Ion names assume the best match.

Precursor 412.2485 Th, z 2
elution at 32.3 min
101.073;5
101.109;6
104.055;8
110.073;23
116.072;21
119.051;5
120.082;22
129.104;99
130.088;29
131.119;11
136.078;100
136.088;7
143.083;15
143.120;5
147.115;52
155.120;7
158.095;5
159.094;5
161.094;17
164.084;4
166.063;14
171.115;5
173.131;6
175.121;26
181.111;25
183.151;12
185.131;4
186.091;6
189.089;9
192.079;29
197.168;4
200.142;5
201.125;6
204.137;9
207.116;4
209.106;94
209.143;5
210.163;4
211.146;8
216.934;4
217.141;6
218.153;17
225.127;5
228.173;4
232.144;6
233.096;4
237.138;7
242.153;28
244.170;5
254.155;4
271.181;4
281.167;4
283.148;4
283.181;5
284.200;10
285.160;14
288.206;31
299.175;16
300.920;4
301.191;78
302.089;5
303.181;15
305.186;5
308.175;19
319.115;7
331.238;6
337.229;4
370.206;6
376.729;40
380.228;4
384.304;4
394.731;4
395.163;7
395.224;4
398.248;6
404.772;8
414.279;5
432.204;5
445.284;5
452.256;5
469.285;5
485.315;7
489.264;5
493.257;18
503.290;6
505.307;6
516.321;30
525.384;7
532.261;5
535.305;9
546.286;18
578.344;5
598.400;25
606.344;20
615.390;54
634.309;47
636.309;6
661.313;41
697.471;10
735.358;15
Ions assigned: 147.115 y1 +K, 218.153 y2 +A, 331.238 y3 +L, 445.284 y4 +N, 516.321 y5 +A, 615.390 y6 +V, 376.729 y7^2 +H, 209.106 b2 +AH, 308.175 b3 +V, 493.257 b5 +AN, 606.344 b6 +L, 129.104 y1-18, 130.088 y1-17, 200.142 y2-18, 201.125 y2-17, 181.111 a2, 285.160 internal VAN, 299.175 internal ANL, 398.248 internal VANL, 101.109 immonium K, 110.073 immonium H
Peptide call: AHVANLAK 99%
Modified residues: none
Elemental formula: C36H62N12O10
Precursor mass error: +13.7 ppm
Explained intensity: 39%
Backbone bonds with an ion: 7 of 7
Source protein: Aspartyl/glutamyl-tRNA(Asn/Gln) amidotransferase subunit C (gatC, A0AB35G1W9)
Protein positions: 12-19
Termini: one end was not made by the enzyme
Residues the ladder does not order: none

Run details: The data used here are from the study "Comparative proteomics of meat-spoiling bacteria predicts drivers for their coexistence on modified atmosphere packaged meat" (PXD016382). Digestion of the proteins employed trypsin. The instrument was Q Exactive HF-X, and the fragmentation method was HCD.